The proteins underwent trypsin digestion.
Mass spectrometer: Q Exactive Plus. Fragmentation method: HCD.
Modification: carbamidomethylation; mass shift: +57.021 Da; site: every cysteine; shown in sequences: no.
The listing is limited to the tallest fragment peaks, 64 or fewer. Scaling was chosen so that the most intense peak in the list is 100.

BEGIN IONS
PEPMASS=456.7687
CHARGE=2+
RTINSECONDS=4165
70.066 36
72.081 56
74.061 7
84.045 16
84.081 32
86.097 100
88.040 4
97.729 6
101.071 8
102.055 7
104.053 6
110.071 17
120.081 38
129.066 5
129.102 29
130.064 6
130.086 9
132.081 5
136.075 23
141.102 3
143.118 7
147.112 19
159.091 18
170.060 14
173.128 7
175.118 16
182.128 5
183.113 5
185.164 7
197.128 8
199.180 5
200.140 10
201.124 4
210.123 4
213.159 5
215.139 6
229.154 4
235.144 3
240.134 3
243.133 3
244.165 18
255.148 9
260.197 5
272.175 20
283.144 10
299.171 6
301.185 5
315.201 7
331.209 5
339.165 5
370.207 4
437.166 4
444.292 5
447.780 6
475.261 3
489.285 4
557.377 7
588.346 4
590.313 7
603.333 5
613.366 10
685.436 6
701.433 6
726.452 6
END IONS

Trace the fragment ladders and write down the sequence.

Charge 2+ and m/z 456.7687 put the neutral mass of the precursor at 911.523 Da.

y series, read from the C-terminus, beginning at water plus a proton (19.018):
y1 147.112: +128.094 = K
y2 244.165: +97.053 = P
y3 315.201: +71.036 = A
y ion 613.366: +298.165 = a gap, not read here
y ion 726.452: +113.086 = L/I
What is left from the last y ion to MH+: 186.08 = W

These singly charged ions give only part of the sequence: WL<gap 298.165>APK. Read L as L or I.

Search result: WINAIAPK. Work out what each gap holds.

The gap of 298.165 is NAI, calculated 298.164.
The peptide's calculated mass is 911.523 Da.

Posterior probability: 0.99
Peaks accounted for:
- 147.112: y1
- 244.165: y2
- 315.201: y3
- 613.366: y6
- 726.452: y7
- 129.102: y1-18
- 130.086: y1-17
- 272.175: a2
- 299.171: int INA
- 370.207: int NAIA
- 70.066: imm. P
- 84.081: imm. K-17
- 86.097: imm. L/I
- 159.091: imm. W